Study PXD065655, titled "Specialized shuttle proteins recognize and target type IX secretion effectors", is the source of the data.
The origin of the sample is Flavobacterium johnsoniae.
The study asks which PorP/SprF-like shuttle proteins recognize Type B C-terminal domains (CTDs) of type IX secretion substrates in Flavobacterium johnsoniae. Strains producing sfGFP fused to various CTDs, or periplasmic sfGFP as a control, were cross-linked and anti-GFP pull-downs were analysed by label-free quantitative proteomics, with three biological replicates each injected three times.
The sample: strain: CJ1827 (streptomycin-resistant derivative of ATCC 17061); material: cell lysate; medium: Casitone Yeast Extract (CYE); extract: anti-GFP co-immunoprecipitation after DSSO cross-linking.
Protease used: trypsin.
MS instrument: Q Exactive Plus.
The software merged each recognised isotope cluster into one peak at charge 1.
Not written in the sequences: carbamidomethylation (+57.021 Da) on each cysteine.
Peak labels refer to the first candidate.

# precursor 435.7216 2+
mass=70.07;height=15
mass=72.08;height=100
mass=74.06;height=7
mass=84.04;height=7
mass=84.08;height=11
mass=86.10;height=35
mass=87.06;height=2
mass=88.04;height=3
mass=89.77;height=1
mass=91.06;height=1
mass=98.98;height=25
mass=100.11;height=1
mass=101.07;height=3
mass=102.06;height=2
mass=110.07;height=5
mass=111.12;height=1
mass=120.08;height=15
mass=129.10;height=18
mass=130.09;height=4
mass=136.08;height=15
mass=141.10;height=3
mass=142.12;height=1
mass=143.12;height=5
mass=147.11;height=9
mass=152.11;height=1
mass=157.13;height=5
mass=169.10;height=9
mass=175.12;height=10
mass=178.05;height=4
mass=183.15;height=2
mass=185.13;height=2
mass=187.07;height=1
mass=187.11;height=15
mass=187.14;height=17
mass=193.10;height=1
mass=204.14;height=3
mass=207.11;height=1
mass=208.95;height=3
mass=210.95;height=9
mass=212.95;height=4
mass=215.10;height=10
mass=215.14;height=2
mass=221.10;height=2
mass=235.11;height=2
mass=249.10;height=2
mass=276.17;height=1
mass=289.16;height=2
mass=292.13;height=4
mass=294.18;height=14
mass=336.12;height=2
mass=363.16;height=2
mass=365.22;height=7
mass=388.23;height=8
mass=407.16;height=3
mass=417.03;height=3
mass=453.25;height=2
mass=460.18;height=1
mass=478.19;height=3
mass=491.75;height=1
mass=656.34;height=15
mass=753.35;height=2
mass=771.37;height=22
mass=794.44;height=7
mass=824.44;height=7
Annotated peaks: 147.11 y1; 294.18 y2; 365.22 y3; 656.34 y6; 771.37 y7; 215.10 b2; 129.10 y1-H2O; 130.09 y1-NH3; 276.17 y2-H2O; 753.35 y7-H2O; 187.11 a2; 207.11 int(YA-CO); 235.11 int(YA); 292.13 int(GYA); 336.12 int(DGY); 363.16 int(GYAA); 407.16 int(DGYA); 72.08 Imm-V; 84.08 Imm-K-NH3; 88.04 Imm-D; 120.08 Imm-F; 136.08 Imm-Y
Best match: VDGYAAFK
Reliability: firm, 99%
Other contenders: none
PTMs: none
Formula: C41H59N9O12
Calculated monoisotopic mass: 869.4283 Da
Protein: Uncharacterized protein (SAMN05444388_103183, A0A1M5KRD3)
Residues: 609-616
Observed mass: 869.429 Da
Order not shown by the fragments: G3-A5